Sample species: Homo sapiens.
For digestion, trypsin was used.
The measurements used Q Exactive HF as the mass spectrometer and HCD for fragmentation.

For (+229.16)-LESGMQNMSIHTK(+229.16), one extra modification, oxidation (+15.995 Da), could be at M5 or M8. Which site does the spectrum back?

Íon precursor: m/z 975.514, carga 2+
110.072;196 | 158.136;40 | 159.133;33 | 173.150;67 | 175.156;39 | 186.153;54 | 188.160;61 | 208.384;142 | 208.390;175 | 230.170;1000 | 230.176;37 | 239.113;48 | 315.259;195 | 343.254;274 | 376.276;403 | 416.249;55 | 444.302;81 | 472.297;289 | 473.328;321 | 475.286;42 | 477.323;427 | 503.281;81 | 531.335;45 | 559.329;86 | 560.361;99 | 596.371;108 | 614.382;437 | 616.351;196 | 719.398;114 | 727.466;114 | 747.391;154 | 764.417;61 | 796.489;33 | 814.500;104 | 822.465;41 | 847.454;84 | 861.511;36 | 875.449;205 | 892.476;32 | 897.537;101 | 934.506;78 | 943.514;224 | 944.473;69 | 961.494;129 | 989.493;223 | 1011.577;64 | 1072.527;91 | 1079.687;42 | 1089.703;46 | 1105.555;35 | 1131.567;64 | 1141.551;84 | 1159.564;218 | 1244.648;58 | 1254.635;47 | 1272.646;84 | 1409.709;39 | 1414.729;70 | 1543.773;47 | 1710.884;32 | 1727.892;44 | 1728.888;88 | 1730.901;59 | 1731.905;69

Localization to M8 is in line with b(5) at 747.391, b(6) at 875.449 and b(7) at 989.493; localization to M5 is not. Modification site M8, peptide (+229.16)-LESGMQNM(+15.99)SIHTK(+229.16).

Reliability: high
Ion assignments: y(1) at 376.276; y(2) at 477.323; y(3) at 614.382; y(4) at 727.466; y(5) at 814.500; b(1) at 343.254; b(2) at 472.297; b(3) at 559.329; b(4) at 616.351; b(5) at 747.391; b(6) at 875.449; b(7) at 989.493; y(3)-H2O at 596.371; y(5)-H2O at 796.489; y(6)-CH4SO at 897.537; y(7)-CH4SO at 1011.577; y(11)-CH4SO at 1414.729; y(12)-CH4SO at 1543.773; b(8)-CH4SO at 1072.527; b(9)-CH4SO at 1159.564; b(10)-CH4SO at 1272.646; b(11)-CH4SO at 1409.709; a(1) at 315.259; a(2) at 444.302; a(3) at 531.335; a(5) at 719.398; a(6) at 847.454; a(7) at 961.494; p-CH4SO 2+ at 943.514; internal HT at 239.113; H immonium at 110.072; intact tag at 230.170